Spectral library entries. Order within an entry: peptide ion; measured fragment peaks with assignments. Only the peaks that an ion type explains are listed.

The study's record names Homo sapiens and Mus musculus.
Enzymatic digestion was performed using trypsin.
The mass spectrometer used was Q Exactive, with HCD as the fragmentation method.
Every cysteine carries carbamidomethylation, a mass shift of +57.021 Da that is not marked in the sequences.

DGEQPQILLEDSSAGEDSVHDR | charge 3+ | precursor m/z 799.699
  302.098; 1000 b3
  339.203; 857 internal-PQI
  175.119; 732 y1
  984.472; 548 y18++
  914.400; 545 y8
  173.056; 491 b2
  101.071; 395 imm. Q
  284.088; 387 b3-H2O
  452.289; 377 internal-PQIL
  102.055; 337 imm. E
  613.307; 335 y5
  290.146; 331 y2
  430.157; 322 b4
  427.206; 311 y3
  240.098; 299 internal-AGE-H2O
  1403.565; 280 y13
  258.108; 265 internal-AGE
  758.830; 249 y14++
  1159.499; 243 y11
  1274.524; 227 y12
  728.331; 197 y6
  1516.658; 188 y14
  1072.465; 183 y10
  274.103; 179 a3
  815.372; 173 y15++
Conf.: 0.99

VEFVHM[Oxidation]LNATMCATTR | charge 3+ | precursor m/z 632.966
  120.081; 1000 imm. F
  110.071; 510 imm. H
  201.123; 465 a2
  608.281; 400 y5
  229.118; 281 b2
  175.119; 278 y1
  739.322; 263 y6
  840.365; 200 y7
  448.251; 198 y4
  102.055; 116 imm. E
  377.215; 100 y3
  104.053; 92 imm. M
  158.093; 83 y1-NH3
  712.320; 81 y12++ isotope
  911.404; 74 y8
  711.819; 69 y12++
  384.202; 63 internal-FVH
  1138.516; 63 y10
  986.461; 60 b8
Conf.: 0.99

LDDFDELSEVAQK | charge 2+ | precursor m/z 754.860
  344.146; 1000 b3
  661.352; 645 y6
  346.209; 634 y3
  229.118; 600 b2
  201.123; 512 a2
  1018.507; 503 y9
  120.081; 474 imm. F
  774.437; 417 y7
  147.113; 401 y1
  235.108; 333 internal-DF-CO
  129.102; 311 y1-H2O
  445.280; 300 y4
  903.481; 296 y8
  258.144; 235 y2-NH3
  263.103; 222 internal-DF
  275.172; 214 y2
  1280.603; 193 y11
  130.086; 192 y1-NH3
  378.130; 189 internal-DDF
  574.325; 169 y5
  257.161; 136 y2-H2O
  200.103; 132 internal-AQ
  1165.574; 131 y10
  1395.625; 131 y12
  358.161; 125 internal-DEL
  493.156; 110 internal-DDFD
  316.150; 100 a3
  101.071; 91 imm. Q
  231.060; 88 internal-DD
  507.169; 88 internal-DFDE
  735.283; 82 b6
  329.184; 76 y3-NH3
  606.241; 76 b5
  392.146; 76 internal-FDE
Conf.: 0.99